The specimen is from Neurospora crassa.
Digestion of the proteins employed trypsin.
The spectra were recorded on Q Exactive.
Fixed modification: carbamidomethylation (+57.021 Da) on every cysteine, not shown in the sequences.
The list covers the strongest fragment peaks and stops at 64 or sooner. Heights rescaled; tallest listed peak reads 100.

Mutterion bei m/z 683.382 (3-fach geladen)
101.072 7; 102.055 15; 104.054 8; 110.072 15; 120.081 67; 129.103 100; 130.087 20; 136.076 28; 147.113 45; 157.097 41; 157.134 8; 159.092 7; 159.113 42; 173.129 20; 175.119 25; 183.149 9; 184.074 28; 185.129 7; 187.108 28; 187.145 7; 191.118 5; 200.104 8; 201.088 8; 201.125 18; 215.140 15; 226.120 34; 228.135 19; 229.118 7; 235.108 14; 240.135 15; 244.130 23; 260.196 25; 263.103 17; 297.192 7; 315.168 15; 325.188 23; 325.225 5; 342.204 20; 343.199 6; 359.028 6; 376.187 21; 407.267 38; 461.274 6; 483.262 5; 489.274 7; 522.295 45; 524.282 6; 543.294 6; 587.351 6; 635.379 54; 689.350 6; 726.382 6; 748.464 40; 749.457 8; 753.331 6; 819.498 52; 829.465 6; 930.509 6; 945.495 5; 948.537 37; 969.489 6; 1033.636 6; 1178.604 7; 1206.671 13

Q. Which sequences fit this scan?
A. GVSVQASTLGSLEALLDFLK [high, 99%]

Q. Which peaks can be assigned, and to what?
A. imm(Q) (101.072) | imm(E) (102.055) | imm(F) (120.081) | a2 (129.103) | y1-NH3 (130.087) | y1 (147.113) | b2 (157.097) | int. AL-CO (157.134) | int. VS-CO (159.113) | int. SL-CO (173.129) | int. AL (185.129) | int. VS (187.108) | int. TL-CO (187.145) | int. QA (200.104) | int. EA (201.088) | int. SL (201.125) | int. TL (215.140) | b3-H2O (226.120) | int. VQ (228.135) | int. LD (229.118) | int. DF-CO (235.108) | b3 (244.130) | y2 (260.196) | int. DF (263.103) | int. SVQ (315.168) | b4-H2O (325.188) | int. LLD (342.204) | b4 (343.199) | int. LDF (376.187) | y3 (407.267) | int. LLDF (489.274) | y4 (522.295) | b6-H2O (524.282) | y5 (635.379) | y6 (748.464) | y7 (819.498) | y8 (948.537)

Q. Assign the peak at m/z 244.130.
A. For m/z 244.130, the assignment is b3: the first 3 residues (GVS), charge 1+.